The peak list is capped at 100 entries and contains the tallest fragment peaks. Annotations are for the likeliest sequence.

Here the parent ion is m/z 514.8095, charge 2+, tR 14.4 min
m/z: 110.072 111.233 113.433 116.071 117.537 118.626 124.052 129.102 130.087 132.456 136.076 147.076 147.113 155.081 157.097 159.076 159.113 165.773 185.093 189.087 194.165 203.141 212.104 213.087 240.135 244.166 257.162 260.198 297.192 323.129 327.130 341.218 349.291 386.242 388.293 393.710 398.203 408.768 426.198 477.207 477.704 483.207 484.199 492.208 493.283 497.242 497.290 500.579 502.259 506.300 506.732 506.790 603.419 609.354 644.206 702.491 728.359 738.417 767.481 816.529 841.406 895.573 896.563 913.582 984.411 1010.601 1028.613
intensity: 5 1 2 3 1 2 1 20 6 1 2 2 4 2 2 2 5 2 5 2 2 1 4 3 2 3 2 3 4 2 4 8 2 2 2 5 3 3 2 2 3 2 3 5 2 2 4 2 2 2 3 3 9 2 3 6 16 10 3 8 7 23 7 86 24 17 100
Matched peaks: y1 = 147.113, y2 = 260.198, y3 = 388.293, y5 = 603.419, y6 = 702.491, y7 = 816.529, y7²⁺ = 408.768, y8 = 913.582, b2 = 213.087, b3 = 327.130, b4 = 426.198, y1-H2O = 129.102, y1-NH3 = 130.087, y8-H2O = 895.573, y8-NH3 = 896.563, a2 = 185.093, a4 = 398.203, precursor-NH3²⁺ = 506.300, precursor = 1028.613
Sequence: DPNVSKKLK (99%)
PTMs: none | Explained intensity: 61% | Bonds covered: 7 of 8 | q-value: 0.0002 | Species: Homo sapiens

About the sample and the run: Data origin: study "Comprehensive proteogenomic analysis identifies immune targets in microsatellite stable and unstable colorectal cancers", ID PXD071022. The sample analysed here came from Homo sapiens. Sample details: material: primary tumor tissue (colon); clinical group: colorectal adenocarcinoma; extract: HLA class I peptides (W6/32 immunoprecipitation). Was there a digestion step? No, the peptides were measured without protease treatment. Spectrometer: Orbitrap Ascend.